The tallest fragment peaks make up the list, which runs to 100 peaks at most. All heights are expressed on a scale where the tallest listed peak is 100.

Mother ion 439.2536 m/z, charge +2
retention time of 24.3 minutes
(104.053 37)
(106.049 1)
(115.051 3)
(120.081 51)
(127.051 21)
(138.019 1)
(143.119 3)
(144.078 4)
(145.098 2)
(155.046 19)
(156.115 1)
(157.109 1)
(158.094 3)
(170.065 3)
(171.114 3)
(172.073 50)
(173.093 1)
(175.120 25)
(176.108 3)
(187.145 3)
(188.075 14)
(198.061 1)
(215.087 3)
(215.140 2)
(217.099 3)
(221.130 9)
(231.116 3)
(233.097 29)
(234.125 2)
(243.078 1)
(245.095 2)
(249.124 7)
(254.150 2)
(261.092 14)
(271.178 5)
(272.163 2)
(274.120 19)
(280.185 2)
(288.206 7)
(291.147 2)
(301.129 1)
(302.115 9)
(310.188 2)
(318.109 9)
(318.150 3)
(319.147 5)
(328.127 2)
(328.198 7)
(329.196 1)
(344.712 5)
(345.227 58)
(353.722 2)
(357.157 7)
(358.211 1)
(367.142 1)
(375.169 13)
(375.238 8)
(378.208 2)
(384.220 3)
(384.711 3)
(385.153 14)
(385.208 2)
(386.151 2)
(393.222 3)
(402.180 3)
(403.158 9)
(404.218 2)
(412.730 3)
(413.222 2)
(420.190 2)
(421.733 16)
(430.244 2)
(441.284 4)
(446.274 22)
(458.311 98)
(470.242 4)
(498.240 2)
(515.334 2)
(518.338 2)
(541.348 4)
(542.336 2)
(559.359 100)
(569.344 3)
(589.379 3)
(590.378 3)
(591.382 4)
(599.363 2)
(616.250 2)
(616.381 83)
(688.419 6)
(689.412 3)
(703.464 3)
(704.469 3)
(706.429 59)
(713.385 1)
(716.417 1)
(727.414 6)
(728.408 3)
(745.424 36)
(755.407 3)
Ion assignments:
559.359 y_5
458.311 y_4
706.429 y_6
345.227 y_3
120.081 immonium F
172.073 b_2
175.120 y_1
155.046 b_2-NH3
221.130 FT-CO internal
302.115 b_3-NH3
249.124 FT internal
328.198 y_3-NH3
288.206 y_2
688.419 y_6-H2O
271.178 y_2-NH3
344.712 y_6-H2O^2
441.284 y_4-NH3
541.348 y_5-H2O
144.078 a_2
171.114 LG internal
158.094 y_1-NH3
143.119 LG-CO internal
402.180 b_4-H2O
187.145 TL-CO internal
231.116 FT-H2O internal
420.190 b_4
542.336 y_5-NH3
215.140 TL internal
291.147 a_3
353.722 y_6^2
272.163 TLG internal
254.150 TLG-H2O internal
430.244 precursor-H2O^2
280.185 y_5^2
301.129 b_3-H2O
157.109 y_1-H2O
Putative peptide: GNFTLGIR
P(correct): 0.90
Other candidates: nothing close
Mods: none | Theoretical neutral mass: 876.4818 Da | Bonds covered: 6 of 7 | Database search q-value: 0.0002 | Residues the ladder does not order: G1-N2

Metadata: The sample: material: cells; genotype: wild type; treatment: electron donor: ethanol; dose: 20 mM; medium: sulfate basal medium with cobalt and vitamin B12; time: mid-exponential phase. The proteins had been digested by trypsin. Spectra were acquired by HCD fragmentation; the instrument was Orbitrap Exploris 480.